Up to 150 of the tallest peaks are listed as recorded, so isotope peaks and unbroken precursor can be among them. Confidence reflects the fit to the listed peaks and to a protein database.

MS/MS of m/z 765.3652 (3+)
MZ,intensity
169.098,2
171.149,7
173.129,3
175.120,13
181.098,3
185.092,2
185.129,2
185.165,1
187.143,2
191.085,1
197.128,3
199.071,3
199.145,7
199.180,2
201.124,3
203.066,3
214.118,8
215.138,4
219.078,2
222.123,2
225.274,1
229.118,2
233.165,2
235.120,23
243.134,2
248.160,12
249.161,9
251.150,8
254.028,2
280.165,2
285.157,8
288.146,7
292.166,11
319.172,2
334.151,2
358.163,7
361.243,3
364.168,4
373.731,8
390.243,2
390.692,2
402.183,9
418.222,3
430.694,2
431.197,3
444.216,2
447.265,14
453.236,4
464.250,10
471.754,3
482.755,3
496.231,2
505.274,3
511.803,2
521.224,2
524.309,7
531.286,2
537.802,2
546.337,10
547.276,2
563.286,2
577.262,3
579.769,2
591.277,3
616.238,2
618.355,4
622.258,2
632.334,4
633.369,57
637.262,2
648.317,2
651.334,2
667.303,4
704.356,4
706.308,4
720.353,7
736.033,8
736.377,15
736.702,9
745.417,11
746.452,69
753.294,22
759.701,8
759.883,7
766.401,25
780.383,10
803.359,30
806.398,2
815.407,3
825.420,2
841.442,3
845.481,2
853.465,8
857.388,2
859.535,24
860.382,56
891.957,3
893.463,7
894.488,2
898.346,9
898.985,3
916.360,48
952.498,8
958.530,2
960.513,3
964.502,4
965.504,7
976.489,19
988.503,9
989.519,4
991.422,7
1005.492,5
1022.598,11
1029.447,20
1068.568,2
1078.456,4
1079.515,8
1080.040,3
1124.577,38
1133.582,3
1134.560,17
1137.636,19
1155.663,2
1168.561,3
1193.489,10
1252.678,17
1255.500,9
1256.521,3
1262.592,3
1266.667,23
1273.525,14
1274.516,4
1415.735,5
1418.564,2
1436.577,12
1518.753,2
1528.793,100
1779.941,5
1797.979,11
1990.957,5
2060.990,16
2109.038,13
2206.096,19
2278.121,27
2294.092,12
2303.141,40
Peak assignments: 175.120 is y1 | 418.222 is y3 | 706.308 is y5 | 803.359 is y6 | 402.183 is y6++ | 860.382 is y7 | 430.694 is y7++ | 991.422 is y8 | 1078.456 is y9 | 1193.489 is y10 | 214.118 is b2 | 285.157 is b3 | 841.442 is b8 | 988.503 is b9 | 960.513 is a9
What it could be:
- VNALKEDAFLDSMGPC[+57.0215]QGWR (highly likely)
Modified residues: carbamidomethylation on C16 | Matched intensity: 13% | Bond coverage: 12 of 19 | From protein: Gasdermin pore forming domain-containing protein (NEMVEDRAFT_v1g248453, A7T146) | Location: 321-340 | Protein's organism: Nematostella vectensis | Neutral mass: 2293.074 Da | Residues the ladder does not order: V1-N2, L4-A8, C16-Q17, G18-W19

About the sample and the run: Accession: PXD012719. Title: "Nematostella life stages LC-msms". Source species: Nematostella vectensis. The protease used was trypsin. Recorded on Q Exactive. The software merged each recognised isotope cluster into one peak at charge 1.